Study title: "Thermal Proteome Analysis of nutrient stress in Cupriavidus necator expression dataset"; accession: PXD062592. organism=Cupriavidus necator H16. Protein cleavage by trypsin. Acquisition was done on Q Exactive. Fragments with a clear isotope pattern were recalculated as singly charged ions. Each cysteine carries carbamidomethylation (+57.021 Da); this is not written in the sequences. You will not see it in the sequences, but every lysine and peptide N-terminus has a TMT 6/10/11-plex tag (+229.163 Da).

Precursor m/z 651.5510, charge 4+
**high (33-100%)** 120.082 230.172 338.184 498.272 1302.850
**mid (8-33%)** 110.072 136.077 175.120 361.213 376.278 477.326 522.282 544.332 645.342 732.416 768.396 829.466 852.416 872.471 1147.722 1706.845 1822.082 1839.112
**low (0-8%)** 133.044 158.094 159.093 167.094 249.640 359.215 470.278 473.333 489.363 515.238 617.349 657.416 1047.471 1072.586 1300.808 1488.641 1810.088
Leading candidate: MHFLNAGDCTYPDGWRDYR (confidence 0.90)
PTMs: only the fixed ones
Elemental formula: C112[13C]4H164N31[15N]O33S2
Error: +2.5 ppm
Bonds covered: 8 of 18
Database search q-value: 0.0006
Organism: Cupriavidus necator
Neutral mass: 2602.175 Da
Order taken from the database: L4-N5, A6-D8, C9-D13, G14-D17
Peak labels:
| m/z | ion |
|---|---|
| 175.120 | y1 |
| 338.184 | y2 |
| 852.416 | y6 |
| 1488.641 | y11 |
| 361.213 | b1 |
| 498.272 | b2 |
| 249.640 | b2^2+ |
| 645.342 | b3 |
| 872.471 | b5 |
| 158.094 | y1-NH3 |
| 1047.471 | y8-NH3 |
| 470.278 | a2 |
| 617.349 | a3 |
| 515.238 | int DGWR |
| 110.072 | immonium H |
| 120.082 | immonium F |
| 133.044 | immonium C(cam) |
| 136.077 | immonium Y |
| 159.093 | immonium W |
| 230.172 | intact tag |